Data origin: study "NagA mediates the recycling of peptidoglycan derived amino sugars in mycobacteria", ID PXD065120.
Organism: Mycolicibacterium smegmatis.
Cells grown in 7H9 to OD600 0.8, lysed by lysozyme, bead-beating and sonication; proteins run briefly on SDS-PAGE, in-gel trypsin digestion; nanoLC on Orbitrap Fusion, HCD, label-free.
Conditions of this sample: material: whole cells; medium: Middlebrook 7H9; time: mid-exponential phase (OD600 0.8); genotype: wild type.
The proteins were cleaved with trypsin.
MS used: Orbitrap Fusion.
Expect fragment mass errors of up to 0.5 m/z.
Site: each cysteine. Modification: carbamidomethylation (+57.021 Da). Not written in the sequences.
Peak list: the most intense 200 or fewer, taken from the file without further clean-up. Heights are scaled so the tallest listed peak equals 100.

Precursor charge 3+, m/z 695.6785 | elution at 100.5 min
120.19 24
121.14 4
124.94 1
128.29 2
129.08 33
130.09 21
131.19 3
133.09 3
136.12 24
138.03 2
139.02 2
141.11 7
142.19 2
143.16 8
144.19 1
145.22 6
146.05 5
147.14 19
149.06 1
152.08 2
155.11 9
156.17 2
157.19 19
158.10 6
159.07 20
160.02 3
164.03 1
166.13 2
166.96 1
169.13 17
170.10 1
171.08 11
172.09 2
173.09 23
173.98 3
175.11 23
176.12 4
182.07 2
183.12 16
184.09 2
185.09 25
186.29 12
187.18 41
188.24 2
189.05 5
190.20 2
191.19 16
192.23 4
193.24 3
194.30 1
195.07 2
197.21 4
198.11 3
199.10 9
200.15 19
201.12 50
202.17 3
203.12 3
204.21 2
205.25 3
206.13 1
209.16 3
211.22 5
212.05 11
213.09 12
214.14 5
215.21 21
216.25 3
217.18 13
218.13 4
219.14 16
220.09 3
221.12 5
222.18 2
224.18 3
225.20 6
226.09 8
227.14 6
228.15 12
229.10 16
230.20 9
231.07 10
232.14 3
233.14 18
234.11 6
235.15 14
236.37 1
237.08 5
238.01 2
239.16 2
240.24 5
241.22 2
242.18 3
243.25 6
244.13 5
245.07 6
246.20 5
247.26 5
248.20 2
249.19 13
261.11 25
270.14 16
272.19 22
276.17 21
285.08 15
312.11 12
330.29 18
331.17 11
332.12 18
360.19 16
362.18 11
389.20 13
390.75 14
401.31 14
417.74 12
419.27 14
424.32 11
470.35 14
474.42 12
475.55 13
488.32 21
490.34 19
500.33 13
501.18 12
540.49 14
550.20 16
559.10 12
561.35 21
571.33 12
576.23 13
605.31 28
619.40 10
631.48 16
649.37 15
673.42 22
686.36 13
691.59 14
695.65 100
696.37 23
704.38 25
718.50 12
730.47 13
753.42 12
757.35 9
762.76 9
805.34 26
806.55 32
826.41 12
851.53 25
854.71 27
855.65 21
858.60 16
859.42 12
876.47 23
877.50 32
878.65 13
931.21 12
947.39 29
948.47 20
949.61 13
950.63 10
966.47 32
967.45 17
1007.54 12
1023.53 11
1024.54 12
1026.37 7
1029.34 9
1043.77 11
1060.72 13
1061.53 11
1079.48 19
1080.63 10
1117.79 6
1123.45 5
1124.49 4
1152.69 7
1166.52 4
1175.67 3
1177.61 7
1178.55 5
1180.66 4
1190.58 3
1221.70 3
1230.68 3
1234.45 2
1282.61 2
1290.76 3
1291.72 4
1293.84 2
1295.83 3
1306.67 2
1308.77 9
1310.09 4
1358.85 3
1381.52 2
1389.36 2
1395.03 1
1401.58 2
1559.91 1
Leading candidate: MSAPYVQGATIDFVDTIEK, 0.99
Calculated mass: 2084.0136 Da
Matched intensity: 20%
Bonds covered: 14 of 18
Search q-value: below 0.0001
Measured neutral mass: 2084.014 Da
Residues whose order the peaks leave open: M1-S2, A3-Y5, G8-A9
Peak annotations:
* 129.08 = y1-H2O
* 966.47 = y8
* 605.31 = y5
* 704.38 = y6
* 851.53 = y7
* 120.19 = F immonium
* 136.12 = Y immonium
* 276.17 = y2
* 490.34 = y4
* 1079.48 = y9
* 147.14 = y1
* 967.45 = y8 isotope
* 219.14 = b2
* 191.19 = a2
* 550.20 = b5
* 649.37 = b6
* 540.49 = y9^2
* 691.59 = b13^2
* 686.36 = y6-H2O
* 389.20 = y3
* 1080.63 = y9 isotope
* 1308.77 = y12
* 1180.66 = y10
* 1234.45 = b12
* 1381.52 = b13